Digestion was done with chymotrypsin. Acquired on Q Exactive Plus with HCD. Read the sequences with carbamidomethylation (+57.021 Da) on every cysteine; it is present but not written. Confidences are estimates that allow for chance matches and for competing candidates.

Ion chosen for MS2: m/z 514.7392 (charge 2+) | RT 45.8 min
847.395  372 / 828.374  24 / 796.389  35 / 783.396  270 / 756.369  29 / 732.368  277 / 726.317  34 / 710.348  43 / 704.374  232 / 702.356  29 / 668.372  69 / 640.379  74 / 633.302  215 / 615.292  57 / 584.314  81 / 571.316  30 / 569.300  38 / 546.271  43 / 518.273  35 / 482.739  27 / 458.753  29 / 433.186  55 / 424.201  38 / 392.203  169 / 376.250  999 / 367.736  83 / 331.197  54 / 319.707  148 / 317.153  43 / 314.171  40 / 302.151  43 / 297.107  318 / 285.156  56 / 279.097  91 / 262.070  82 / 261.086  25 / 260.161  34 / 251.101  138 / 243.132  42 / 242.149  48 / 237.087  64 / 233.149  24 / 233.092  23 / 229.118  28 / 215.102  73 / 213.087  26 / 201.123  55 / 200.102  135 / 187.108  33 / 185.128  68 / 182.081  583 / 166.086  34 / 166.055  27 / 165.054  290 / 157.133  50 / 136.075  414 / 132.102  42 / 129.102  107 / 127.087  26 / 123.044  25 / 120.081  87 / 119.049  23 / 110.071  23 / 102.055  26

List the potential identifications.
{"M[Oxidation]ERLSVDY": "confident, 99%"}

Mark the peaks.
immonium E (102.055) | immonium Y (136.075) | y1 (182.081) | b2-CH4SO (213.087) | y2-H2O (279.097) | y2 (297.107) | b5(2+) (317.153) | b7(2+) (424.201) | b3 (433.186) | precursor-CH4SO(2+) (482.739) | a4 (518.273) | b4 (546.271) | b5-CH4SO (569.300) | b5-H2O (615.292) | b5 (633.302) | b6-CH4SO (668.372) | a6 (704.374) | b6 (732.368) | b7-CH4SO (783.396) | b7 (847.395)

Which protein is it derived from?
Tubulin alpha-1A chain (TUBA1A, Q71U36), residues 154 to 161 (not unique: other genes encoding it, 5).